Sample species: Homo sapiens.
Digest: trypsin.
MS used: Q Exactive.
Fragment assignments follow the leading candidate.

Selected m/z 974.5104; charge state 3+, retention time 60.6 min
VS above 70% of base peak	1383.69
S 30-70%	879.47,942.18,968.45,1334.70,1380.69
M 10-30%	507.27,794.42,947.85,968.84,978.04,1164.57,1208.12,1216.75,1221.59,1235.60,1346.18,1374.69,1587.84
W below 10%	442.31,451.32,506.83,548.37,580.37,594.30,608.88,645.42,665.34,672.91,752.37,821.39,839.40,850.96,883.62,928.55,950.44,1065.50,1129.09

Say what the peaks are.
  968.45 b(7)
  879.47 y(9)++
  968.84 parent-NH3+++
  1164.57 b(9)
  1216.75 y(5)
  1208.12 y(16)++
  794.42 y(7)++
  1221.59 b(10)
  1587.84 y(7)
  507.27 b(2)
  950.44 b(7)-H2O
  451.32 y(1)
  608.88 y(5)++
  665.34 b(4)
  839.40 b(6)
  1129.09 y(14)++
  752.37 b(5)
  883.62 y(2)
  442.31 y(2)++
  850.96 y(8)++
  672.91 y(6)++
  1065.50 b(8)
  580.37 y(4)++
  506.83 y(3)++
  821.39 b(6)-H2O
  594.30 b(3)

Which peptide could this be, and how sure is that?
(+304.21)-SDSASSEPVGIY(+79.97)QGFEK(+304.21)K(+304.21) - 99%

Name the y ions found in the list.
y1, y2, y3, y4, y5, y6, y7, y8, y9, y14 and y16.

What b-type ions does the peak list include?
b2, b3, b4, b5, b6, b7, b8, b9 and b10.